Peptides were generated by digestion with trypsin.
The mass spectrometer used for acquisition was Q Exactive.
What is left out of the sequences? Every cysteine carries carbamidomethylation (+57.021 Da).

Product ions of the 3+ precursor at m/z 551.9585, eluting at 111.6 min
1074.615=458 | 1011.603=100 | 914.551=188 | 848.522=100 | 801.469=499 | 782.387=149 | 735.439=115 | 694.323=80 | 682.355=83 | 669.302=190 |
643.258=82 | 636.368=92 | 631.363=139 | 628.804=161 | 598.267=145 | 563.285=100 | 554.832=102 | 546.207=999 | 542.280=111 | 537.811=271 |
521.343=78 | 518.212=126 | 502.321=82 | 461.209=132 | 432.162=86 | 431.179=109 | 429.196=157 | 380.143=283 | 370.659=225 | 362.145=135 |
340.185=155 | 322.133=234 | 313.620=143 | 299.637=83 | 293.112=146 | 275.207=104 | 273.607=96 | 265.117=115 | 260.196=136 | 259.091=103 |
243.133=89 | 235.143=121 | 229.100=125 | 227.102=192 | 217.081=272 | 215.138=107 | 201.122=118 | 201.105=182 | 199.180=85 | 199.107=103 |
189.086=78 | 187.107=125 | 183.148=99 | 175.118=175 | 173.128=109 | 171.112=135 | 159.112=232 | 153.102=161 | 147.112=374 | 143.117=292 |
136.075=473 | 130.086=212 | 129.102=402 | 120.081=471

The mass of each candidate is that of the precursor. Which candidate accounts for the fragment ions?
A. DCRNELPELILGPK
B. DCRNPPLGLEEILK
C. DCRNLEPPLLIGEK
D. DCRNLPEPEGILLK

Answer: B

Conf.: secure
Fragment annotation:
* 546.207 = b4
* 801.469 = y7
* 129.102 = y1-H2O
* 147.112 = y1
* 322.133 = b5 2+
* 370.659 = b6 2+
* 130.086 = y1-NH3
* 914.551 = y8
* 429.196 = int(GLEE)
* 313.620 = b5-NH3 2+
* 631.363 = y5
* 260.196 = y2
* 362.145 = b6-NH3 2+
* 518.212 = a4
* 431.179 = int(CRN)
* 554.832 = y10 2+
* 1011.603 = y9
* 273.607 = b4 2+
* 432.162 = b3
* 643.258 = b5
* 502.321 = y4